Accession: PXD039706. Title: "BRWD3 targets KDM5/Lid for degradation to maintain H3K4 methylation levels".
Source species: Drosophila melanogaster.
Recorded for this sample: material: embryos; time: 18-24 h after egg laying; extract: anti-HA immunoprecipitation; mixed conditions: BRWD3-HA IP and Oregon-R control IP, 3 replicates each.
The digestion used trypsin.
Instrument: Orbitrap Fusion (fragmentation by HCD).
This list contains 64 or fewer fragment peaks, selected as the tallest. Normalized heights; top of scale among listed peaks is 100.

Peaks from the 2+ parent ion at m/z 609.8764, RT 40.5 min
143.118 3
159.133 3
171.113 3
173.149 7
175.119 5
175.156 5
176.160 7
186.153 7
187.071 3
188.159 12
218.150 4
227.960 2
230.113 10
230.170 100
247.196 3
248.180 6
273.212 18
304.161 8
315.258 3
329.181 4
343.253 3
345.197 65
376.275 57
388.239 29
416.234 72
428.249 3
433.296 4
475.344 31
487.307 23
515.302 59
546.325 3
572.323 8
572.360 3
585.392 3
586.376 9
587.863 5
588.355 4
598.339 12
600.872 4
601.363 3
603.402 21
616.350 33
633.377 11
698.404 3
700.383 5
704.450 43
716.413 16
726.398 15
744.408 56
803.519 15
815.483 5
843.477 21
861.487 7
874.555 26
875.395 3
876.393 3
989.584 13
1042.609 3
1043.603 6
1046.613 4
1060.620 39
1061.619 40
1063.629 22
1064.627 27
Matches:
* [TMT6plex]-DAVTQVK[TMT6plex] - 0.99
Modifications: a TMT 6/10/11-plex tag on the N-terminus and a TMT 6/10/11-plex tag on K7
Elemental formula: C48[13C]8H97N11[15N]2O16
Calculated mass: 1217.7385 Da
Mass error: -0.2 ppm
Bond coverage: 6 of 6
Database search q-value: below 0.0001
Observed mass: 1217.738 Da
Order taken from the database: none
Annotated peaks: 143.118 -> int AV-CO; 171.113 -> int AV; 230.113 -> int TQ; 230.170 -> whole tag; 329.181 -> int VTQ; 345.197 -> b1; 376.275 -> y1; 388.239 -> a2; 416.234 -> b2; 428.249 -> int VTQV; 475.344 -> y2; 487.307 -> a3; 515.302 -> b3; 585.392 -> y3-H2O; 586.376 -> y3-NH3; 588.355 -> a4; 598.339 -> b4-H2O; 600.872 -> precursor-H2O++; 601.363 -> precursor-NH3++; 603.402 -> y3; 616.350 -> b4; 704.450 -> y4; 716.413 -> a5; 726.398 -> b5-H2O; 744.408 -> b5; 803.519 -> y5; 815.483 -> a6; 843.477 -> b6; 874.555 -> y6